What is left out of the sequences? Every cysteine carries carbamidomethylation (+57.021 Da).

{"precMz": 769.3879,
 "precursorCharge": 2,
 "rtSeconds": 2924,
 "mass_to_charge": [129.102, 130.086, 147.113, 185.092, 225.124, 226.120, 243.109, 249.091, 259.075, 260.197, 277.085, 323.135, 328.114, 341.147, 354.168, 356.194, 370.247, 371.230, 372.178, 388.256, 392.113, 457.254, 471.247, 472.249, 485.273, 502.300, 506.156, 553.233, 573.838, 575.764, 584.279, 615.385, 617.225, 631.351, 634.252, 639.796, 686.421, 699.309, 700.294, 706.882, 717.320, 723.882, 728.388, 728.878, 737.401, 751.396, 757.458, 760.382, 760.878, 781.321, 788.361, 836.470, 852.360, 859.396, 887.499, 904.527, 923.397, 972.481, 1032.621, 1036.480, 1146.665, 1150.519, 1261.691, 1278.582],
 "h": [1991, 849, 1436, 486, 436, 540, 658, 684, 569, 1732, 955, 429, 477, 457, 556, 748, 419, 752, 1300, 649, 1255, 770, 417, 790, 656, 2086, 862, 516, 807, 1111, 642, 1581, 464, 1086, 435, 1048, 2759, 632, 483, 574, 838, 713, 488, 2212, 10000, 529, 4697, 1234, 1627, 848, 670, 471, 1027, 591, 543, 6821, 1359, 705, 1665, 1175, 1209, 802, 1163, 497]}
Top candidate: M[+15.9949]EDNKFAALNQLK
How sure: confident
Modified residues: oxidation on M1
Precursor error: +0.4 ppm
Bonds covered: 11 of 12
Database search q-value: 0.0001
Precursor neutral mass: 1536.761 Da
Assigned peaks:
m/z 147.113: y1
m/z 260.197: y2
m/z 388.256: y3
m/z 502.300: y4
m/z 615.385: y5
m/z 686.421: y6
m/z 757.458: y7
m/z 904.527: y8
m/z 1032.621: y9
m/z 1146.665: y10
m/z 573.838: y10++
m/z 1261.691: y11
m/z 631.351: y11++
m/z 277.085: b2
m/z 392.113: b3
m/z 506.156: b4
m/z 634.252: b5
m/z 781.321: b6
m/z 852.360: b7
m/z 923.397: b8
m/z 1036.480: b9
m/z 1150.519: b10
m/z 575.764: b10++
m/z 1278.582: b11
m/z 639.796: b11++
m/z 129.102: y1-H2O
m/z 130.086: y1-NH3
m/z 370.247: y3-H2O
m/z 371.230: y3-NH3
m/z 485.273: y4-NH3
m/z 887.499: y8-NH3
m/z 259.075: b2-H2O
m/z 328.114: b3-CH4SO
m/z 617.225: b5-NH3
m/z 717.320: b6-CH4SO
m/z 788.361: b7-CH4SO
m/z 859.396: b8-CH4SO
m/z 972.481: b9-CH4SO
m/z 249.091: a2
m/z 760.382: p-H2O++
m/z 760.878: p-NH3++
m/z 243.109: int NQ
m/z 356.194: int LNQ

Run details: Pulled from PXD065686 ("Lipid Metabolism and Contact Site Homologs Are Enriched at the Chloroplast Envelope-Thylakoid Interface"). The material is from Lathyrus oleraceus. The peptides come from proteins digested with trypsin. Data were collected on Orbitrap Eclipse.